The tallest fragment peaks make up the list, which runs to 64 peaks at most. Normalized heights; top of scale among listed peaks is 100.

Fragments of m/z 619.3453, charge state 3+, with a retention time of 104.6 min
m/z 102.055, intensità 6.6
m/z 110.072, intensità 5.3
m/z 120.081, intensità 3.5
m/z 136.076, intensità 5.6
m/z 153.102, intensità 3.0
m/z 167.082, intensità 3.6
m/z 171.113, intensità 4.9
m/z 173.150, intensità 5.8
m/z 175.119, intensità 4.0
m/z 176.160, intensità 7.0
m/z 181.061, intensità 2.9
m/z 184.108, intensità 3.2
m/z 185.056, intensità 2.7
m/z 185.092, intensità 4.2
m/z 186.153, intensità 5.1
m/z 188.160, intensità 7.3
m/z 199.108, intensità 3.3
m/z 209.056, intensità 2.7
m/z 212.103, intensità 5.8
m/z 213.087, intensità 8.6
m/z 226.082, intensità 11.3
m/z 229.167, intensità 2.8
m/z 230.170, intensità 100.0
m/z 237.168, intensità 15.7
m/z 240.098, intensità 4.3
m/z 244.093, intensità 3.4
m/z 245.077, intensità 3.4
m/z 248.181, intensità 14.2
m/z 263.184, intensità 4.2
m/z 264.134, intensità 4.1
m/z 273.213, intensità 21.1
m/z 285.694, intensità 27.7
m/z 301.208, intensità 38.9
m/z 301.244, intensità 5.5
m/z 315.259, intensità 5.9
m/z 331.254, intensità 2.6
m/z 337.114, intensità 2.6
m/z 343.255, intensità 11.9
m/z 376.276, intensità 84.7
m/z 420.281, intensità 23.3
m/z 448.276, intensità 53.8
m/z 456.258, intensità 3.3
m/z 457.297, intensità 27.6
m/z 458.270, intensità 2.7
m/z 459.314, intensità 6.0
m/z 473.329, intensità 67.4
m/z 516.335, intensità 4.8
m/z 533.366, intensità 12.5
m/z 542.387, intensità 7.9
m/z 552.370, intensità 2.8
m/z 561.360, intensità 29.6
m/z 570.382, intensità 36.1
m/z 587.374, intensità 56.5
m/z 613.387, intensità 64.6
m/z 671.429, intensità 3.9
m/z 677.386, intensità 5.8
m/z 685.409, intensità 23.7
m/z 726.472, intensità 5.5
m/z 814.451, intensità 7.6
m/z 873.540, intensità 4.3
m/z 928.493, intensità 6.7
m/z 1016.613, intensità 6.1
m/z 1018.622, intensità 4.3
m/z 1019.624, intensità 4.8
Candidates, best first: {"(+229.16)-LNIDENEQTPPK(+229.16)": 0.99}
Monoisotopic mass: 1855.0093 Da; Mass error: +2.6 ppm; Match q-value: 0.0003; Measured neutral mass: 1855.014 Da
Peak labels:
102.055 → immonium E
230.170 → tag ion
237.168 → y2++
285.694 → y3++
315.259 → a1
343.255 → b1
376.276 → y1
456.258 → y6-NH3++
457.297 → b2
473.329 → y2
542.387 → a3
552.370 → b3-H2O
570.382 → b3
671.429 → y4
685.409 → b4
814.451 → b5
928.493 → b6

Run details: The digest was prepared with trypsin. Fragmentation: HCD; instrument: Q Exactive HF.